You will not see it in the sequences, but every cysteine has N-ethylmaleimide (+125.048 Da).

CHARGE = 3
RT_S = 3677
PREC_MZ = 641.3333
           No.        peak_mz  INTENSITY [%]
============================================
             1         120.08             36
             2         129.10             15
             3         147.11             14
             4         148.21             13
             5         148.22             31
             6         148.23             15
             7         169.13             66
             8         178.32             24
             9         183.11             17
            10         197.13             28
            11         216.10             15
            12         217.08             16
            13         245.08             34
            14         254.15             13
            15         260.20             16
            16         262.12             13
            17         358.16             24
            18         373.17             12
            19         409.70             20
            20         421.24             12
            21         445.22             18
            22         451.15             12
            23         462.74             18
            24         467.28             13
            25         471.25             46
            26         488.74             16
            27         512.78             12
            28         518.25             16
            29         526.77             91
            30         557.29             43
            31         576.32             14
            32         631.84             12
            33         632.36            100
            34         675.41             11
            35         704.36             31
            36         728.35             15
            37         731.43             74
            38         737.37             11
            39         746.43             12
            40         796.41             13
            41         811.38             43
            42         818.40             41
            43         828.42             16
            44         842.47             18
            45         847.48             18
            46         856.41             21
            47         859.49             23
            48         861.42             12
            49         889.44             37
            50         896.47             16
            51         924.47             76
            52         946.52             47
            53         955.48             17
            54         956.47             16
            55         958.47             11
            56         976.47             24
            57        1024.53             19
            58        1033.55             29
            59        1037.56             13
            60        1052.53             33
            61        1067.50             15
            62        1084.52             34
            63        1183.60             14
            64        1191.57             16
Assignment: KDEALFNASSQVSDAVLK [99%]
Monoisotopic mass: 1920.9793 Da | Error: -0.6 ppm | Matched intensity: 40% | Bond coverage: 11 of 17 | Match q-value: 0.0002 | Neutral mass: 1920.978 Da
Labelled peaks: 120.08 immonium F; 129.10 y1-H2O+; 147.11 y1+; 260.20 y2+; 373.17 b3+; 409.70 b7++; 421.24 y8-H2O++; 445.22 b8++; 488.74 b9++; 557.29 b5+; 632.36 y6+; 704.36 b6+; 731.43 y7+; 818.40 b7+; 842.47 y8-NH3+; 859.49 y8+; 889.44 b8+; 946.52 y9+; 958.47 b9-H2O+; 976.47 b9+; 1033.55 y10+; 1191.57 b11+

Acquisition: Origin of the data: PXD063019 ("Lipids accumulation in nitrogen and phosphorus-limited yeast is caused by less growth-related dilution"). Species in the dataset: Yarrowia lipolytica and Rhodotorula toruloides. The proteins were cleaved with trypsin. Acquired with HCD fragmentation.